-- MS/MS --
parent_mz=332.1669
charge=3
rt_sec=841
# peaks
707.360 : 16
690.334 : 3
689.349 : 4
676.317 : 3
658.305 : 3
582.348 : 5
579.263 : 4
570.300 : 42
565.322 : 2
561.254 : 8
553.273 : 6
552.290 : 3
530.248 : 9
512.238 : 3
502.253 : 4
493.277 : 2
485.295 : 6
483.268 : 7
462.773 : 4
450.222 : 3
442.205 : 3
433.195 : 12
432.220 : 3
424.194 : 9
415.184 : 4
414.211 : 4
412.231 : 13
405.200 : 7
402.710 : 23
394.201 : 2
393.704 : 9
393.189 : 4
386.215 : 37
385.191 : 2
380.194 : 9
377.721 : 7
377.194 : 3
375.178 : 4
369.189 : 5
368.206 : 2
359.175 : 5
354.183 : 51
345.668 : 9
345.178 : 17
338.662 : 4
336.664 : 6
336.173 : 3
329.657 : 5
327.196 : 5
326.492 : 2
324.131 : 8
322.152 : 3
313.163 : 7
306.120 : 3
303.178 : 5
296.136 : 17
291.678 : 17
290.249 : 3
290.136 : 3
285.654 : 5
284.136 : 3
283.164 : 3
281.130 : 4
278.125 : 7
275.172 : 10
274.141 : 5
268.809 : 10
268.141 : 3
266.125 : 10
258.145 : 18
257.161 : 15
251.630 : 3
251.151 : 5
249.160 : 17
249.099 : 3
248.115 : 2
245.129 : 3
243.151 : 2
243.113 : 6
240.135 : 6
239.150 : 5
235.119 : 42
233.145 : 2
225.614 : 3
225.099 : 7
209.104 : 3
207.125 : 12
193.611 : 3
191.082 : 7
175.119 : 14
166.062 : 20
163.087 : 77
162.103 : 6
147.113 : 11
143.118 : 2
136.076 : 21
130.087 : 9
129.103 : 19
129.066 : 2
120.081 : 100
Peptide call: (carb)-FPHSAHQK (prob. 99%)
PTMs: carbamylation on the N-terminus
Mass error: +0.8 ppm
Matched intensity: 64%
From protein: Large ribosomal subunit protein eL14 (RPL14, P50914)
Residues: 64-71
Protein's organism: Homo sapiens
Observed mass: 993.479 Da
Explained peaks: {"120.081": "immonium F", "129.103": "y1-H2O", "130.087": "y1-NH3", "147.113": "y1", "163.087": "a1", "191.082": "b1", "207.125": "internal PH-CO", "209.104": "internal AH", "225.099": "internal HS", "235.119": "internal PH", "257.161": "y2-H2O", "258.145": "y2-NH3", "266.125": "internal HQ", "268.809": "y7 3+", "275.172": "y2", "278.125": "internal HSA-H2O", "285.654": "y5 2+", "296.136": "internal HSA", "322.152": "internal PHS", "326.492": "precursor-NH3 3+", "345.178": "y6-H2O 2+", "345.668": "y6-NH3 2+", "354.183": "y6 2+", "393.189": "internal PHSA", "393.704": "y7-H2O 2+", "394.201": "y7-NH3 2+", "402.710": "y7 2+", "412.231": "y3", "424.194": "internal SAHQ", "433.195": "internal HSAH", "483.268": "y4", "530.248": "internal PHSAH", "552.290": "y5-H2O", "553.273": "y5-NH3", "570.300": "y5", "658.305": "internal PHSAHQ", "689.349": "y6-H2O", "690.334": "y6-NH3", "707.360": "y6"}

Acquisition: The sample was prepared from Homo sapiens. Recorded for this sample: clinical group: histologically normal; time: adult; material: CD4+ T cells; extract: basic reversed-phase peptide fractionation; method: basic reversed-phase fractionation, LTQ Orbitrap Elite; fraction: 19. Protease: trypsin. The data were collected using HCD fragmentation.